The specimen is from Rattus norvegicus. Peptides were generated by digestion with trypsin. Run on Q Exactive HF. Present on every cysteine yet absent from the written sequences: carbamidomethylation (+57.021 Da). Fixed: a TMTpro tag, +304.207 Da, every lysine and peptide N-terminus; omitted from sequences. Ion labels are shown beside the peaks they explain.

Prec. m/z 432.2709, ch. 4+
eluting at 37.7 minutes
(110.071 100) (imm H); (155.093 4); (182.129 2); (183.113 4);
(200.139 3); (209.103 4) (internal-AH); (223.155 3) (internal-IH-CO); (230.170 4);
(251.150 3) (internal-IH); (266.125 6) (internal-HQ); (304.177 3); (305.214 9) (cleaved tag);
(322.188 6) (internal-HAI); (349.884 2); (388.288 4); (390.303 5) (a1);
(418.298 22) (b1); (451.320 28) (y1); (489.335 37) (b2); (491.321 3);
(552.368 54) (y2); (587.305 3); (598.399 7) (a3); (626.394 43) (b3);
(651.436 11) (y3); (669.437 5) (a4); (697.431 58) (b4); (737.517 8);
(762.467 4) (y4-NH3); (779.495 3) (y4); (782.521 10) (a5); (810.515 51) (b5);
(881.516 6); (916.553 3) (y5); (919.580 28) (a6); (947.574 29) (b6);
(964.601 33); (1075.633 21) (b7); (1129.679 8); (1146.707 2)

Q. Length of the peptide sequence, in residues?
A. Number of residues: 10.

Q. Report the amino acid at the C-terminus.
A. K (lysine).

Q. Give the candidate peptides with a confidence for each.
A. LAHAIHQVTK - 99%

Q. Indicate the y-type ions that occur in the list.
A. y1, y2, y3, y4 and y5.

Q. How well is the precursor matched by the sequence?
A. The theoretical m/z is 432.2709, which gives an error of -0.1 ppm.

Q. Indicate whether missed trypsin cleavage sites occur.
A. No missed cleavages.